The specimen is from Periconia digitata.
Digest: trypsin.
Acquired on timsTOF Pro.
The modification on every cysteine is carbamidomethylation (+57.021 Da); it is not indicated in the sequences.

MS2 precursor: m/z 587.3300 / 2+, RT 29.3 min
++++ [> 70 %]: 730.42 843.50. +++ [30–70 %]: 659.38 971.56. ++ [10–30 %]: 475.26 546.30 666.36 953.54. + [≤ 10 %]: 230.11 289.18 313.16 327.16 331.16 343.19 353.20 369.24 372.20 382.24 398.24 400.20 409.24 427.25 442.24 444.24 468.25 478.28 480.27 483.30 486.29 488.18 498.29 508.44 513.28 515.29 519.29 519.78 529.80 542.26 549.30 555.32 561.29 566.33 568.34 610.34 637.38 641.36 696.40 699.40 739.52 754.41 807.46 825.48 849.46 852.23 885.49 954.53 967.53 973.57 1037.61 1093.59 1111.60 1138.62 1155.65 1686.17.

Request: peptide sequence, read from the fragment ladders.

A precursor at m/z 587.3300 with charge 2+ means a neutral mass of 1172.645 Da.

y series, reading in from the C-terminus, initial value water plus a proton (19.018):
y 289.18: +270.16 = a gap that fits N + R (order open)
y 475.26: +186.08 = W
y 546.30: +71.04 = A
y 659.38: +113.08 = L/I
y 730.42: +71.04 = A
y 843.50: +113.08 = L/I
y 971.56: +128.06 = Q
Gap from the last y ion to MH+: 202.09 = a gap that fits A + M, or T + T (order open)

b fragments, read from the N-terminus, starting with one proton (1.007):
b 331.16: +330.15 = a stretch of undetermined residues
b 444.24: +113.08 = L/I
b 515.29: +71.05 = A
b 699.40: +184.11 = a gap that fits A + L/I (order open)
b 885.49: +186.09 = W
Between the last b ion and the whole peptide (MH+ - H2O): 270.15 = a gap that fits N + R (order open)

From these steps alone: (202.09 Da)QLALAW(270.16 Da). L = Leu or Ile.

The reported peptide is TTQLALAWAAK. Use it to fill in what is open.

Gap 202.09 -> TT (202.095)
Gap 270.16 -> AAK (270.169)
The peptide's calculated mass is 1172.655 Da.

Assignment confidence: confident, 99%
Ion assignments: y3 (289.18), y4 (475.26), y5 (546.30), y6 (659.38), y7 (730.42), y8 (843.50), y9 (971.56), y9++ (486.29), b3 (331.16), b4 (444.24), b5 (515.29), b7 (699.40), b8 (885.49), y9-NH3 (954.53), b6-H2O (610.34), internal AWAA (400.20)